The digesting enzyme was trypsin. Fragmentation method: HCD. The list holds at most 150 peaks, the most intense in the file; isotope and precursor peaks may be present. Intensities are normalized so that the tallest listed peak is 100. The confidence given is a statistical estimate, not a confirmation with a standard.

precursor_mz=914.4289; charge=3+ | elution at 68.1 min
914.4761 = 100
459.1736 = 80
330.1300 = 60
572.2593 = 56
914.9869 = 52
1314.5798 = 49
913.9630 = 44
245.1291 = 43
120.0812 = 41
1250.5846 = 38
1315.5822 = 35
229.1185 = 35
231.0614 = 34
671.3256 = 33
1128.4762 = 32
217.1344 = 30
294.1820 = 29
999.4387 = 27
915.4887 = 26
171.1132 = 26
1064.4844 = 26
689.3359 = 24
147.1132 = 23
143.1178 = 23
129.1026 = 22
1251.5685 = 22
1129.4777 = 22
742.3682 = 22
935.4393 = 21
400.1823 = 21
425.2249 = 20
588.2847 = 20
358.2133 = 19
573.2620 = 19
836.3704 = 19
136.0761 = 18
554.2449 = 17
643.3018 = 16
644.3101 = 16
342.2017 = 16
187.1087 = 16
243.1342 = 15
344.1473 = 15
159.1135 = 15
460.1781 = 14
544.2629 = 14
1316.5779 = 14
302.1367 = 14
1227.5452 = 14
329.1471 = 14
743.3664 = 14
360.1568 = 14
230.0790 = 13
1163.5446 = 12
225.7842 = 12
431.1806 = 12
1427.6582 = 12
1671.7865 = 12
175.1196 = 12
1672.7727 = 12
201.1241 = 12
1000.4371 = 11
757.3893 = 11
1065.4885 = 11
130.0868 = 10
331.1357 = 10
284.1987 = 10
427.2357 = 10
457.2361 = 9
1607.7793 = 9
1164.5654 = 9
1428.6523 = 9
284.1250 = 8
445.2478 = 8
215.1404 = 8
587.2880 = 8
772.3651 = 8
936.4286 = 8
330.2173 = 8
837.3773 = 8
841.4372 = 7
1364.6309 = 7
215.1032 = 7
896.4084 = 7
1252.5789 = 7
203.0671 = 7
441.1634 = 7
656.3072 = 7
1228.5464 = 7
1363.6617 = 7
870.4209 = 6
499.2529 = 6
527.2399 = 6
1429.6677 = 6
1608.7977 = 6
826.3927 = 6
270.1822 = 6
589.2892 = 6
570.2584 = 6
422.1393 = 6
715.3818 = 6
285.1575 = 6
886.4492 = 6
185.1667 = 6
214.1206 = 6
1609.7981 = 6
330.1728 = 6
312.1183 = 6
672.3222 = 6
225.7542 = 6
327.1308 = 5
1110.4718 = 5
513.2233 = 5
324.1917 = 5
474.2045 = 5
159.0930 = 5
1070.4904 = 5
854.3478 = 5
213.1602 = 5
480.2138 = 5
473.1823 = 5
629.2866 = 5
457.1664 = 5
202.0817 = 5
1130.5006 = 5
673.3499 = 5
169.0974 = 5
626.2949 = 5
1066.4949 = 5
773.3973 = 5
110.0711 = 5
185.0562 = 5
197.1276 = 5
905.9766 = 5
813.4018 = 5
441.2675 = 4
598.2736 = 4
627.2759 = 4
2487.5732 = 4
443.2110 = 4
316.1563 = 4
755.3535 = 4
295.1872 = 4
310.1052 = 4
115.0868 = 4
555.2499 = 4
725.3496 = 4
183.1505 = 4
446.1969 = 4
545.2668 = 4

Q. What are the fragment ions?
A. y1 +K at 147.1132 | y2 +F at 294.1820 | y3 +M at 425.2249 | y4 +Y at 588.2847 | y5 +T at 689.3359 | y6 +M(+15.99) at 836.3704 | y7 +Y at 999.4387 | y8 +E at 1128.4762 | y9 +V at 1227.5452 | y10 +S at 1314.5798 | y11 +I at 1427.6582 | y13 +PF at 1671.7865 | b2 +DD at 231.0614 | b3 +V at 330.1300 | b4 +E at 459.1736 | b5 +L at 572.2593 | b6 +V at 671.3256 | b7 +A at 742.3682 | b8 +V at 841.4372 | y1-H2O at 129.1026 | y1-NH3 at 130.0868 | y7-CH4SO at 935.4393 | y8-CH4SO at 1064.4844 | y8-H2O at 1110.4718 | y9-CH4SO at 1163.5446 | y10-CH4SO at 1250.5846 | y11-CH4SO at 1363.6617 | y13-CH4SO at 1607.7793 | b3-H2O at 312.1183 | b4-H2O at 441.1634 | b5-H2O at 554.2449 | a2 at 203.0671 | a3 at 302.1367 | a4 at 431.1806 | a5 at 544.2629 | int(VA-CO) at 143.1178 | int(SV-CO) at 159.1135 | int(SV-H2O) at 169.0974 | int(VA) at 171.1132 | int(LV-CO) at 185.1667 | int(SV) at 187.1087 | int(IS) at 201.1241 | int(ND-CO) at 202.0817 | int(LV) at 213.1602 | int(VN) at 214.1206 | int(DV) at 215.1032 | int(EL-CO) at 215.1404 | int(PF-CO) at 217.1344 | int(VE) at 229.1185 | int(ND) at 230.0790 | int(EL) at 243.1342 | int(PF) at 245.1291 | int(VAV) at 270.1822 | int(LVA) at 284.1987 | int(AVN) at 285.1575 | int(VEL-H2O) at 324.1917 | int(NDP) at 327.1308 | int(VND) at 329.1471 | int(VEL) at 342.2017 | int(DVE) at 344.1473 | int(PFI) at 358.2133 | int(DPF) at 360.1568 | int(AVND) at 400.1823 | int(PFIS) at 445.2478 | F immonium at 120.0812 | Y immonium at 136.0761 | y2 M+1 at 295.1872 | b3 M+1 at 331.1357 | b4 M+1 at 460.1781 | a5 M+1 at 545.2668 | b5-H2O M+1 at 555.2499 | b5 M+1 at 573.2620 | y4 M+1 at 589.2892 | b7 M+1 at 743.3664 | y6 M+1 at 837.3773 | y7 M+1 at 1000.4371 | y8-CH4SO M+1 at 1065.4885 | y8-CH4SO M+2 at 1066.4949 | y8 M+1 at 1129.4777 | y9 M+1 at 1228.5464 | y10 M+1 at 1315.5822 | y10 M+2 at 1316.5779 | y11 M+1 at 1428.6523 | y11 M+2 at 1429.6677

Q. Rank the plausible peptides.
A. DDVELVAVNDPFISVEYM(+15.99)TYMFK
Reliability: secure